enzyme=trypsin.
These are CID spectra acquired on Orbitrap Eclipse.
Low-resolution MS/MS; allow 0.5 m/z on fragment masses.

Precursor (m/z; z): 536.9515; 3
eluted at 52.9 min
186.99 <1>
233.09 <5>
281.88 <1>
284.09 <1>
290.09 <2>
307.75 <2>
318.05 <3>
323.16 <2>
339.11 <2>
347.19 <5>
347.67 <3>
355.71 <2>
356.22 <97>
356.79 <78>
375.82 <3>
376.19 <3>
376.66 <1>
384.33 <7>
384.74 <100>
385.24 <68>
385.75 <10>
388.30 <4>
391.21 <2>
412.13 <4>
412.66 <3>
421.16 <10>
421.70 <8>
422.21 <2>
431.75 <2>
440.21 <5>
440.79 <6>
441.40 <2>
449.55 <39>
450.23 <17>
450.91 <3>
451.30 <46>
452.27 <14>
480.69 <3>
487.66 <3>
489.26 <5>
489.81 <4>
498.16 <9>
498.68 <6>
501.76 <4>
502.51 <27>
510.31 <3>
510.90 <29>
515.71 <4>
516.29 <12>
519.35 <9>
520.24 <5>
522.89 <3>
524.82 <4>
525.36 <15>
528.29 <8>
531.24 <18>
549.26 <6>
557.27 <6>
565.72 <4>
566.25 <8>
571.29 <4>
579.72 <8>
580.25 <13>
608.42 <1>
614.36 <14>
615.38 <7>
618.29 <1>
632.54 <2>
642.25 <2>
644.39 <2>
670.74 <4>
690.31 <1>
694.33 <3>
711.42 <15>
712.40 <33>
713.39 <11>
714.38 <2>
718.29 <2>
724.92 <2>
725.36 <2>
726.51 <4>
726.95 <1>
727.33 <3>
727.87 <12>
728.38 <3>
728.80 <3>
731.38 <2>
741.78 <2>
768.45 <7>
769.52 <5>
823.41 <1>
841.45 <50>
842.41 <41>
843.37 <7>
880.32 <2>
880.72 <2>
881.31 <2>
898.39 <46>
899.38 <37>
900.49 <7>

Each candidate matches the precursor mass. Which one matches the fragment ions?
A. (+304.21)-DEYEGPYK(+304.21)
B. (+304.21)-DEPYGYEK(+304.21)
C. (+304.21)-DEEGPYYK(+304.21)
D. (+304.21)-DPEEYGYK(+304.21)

A. Tally of matched b and y ions: 13 for A, 4 for B, 5 for C and 3 for D.

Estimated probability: 99%
Fragment matches:
y4^2: 384.74
y3^2: 356.22
b4: 841.45
b5: 898.39
y1: 451.30
y5^2 or b5^2: 449.55
b3: 712.40
y3: 711.42
y1 iso1: 452.27
y2: 614.36
b7^2: 580.25
b3 iso1: 713.39
b4^2: 421.16
b6^2: 498.16
y2 iso1: 615.38
y4: 768.45
b2: 549.26